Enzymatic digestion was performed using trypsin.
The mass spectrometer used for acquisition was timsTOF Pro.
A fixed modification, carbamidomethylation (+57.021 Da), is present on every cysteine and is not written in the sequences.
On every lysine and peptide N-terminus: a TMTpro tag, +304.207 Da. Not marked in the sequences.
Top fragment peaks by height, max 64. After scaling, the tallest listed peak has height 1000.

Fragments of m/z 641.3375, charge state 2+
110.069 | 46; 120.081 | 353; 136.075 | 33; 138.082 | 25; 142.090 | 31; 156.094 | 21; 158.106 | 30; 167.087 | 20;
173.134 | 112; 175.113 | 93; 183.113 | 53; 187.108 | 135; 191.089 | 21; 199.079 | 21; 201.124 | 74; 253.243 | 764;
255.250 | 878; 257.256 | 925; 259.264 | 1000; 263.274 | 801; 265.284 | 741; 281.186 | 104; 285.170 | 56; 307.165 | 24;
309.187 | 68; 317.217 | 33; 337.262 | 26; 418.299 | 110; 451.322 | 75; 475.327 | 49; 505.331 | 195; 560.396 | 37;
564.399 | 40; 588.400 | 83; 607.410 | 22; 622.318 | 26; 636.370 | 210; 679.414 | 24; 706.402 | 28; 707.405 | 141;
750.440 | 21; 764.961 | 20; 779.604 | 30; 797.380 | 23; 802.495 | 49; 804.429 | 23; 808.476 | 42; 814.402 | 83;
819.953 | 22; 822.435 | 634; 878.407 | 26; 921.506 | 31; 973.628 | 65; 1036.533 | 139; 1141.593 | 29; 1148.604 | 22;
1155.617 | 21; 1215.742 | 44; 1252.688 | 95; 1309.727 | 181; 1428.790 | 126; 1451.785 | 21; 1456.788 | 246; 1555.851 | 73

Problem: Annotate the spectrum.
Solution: {"418.299": "b1", "505.331": "b2", "636.370": "b3", "679.414": "a4", "707.405": "b4", "804.429": "b5-H2O", "822.435": "b5", "921.506": "b6", "1036.533": "b7"}

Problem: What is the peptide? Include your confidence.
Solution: ISMADVDLN
Confidence: almost certain

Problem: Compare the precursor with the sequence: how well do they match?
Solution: The deviation from the calculated m/z of 641.3376 is -0.2 ppm.

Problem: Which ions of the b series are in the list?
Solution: b1, b2, b3, b4, b5, b6 and b7.

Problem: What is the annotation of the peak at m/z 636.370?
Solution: The peak at m/z 636.370 is assigned to b3, which represents the first 3 residues (ISM), charge 1+.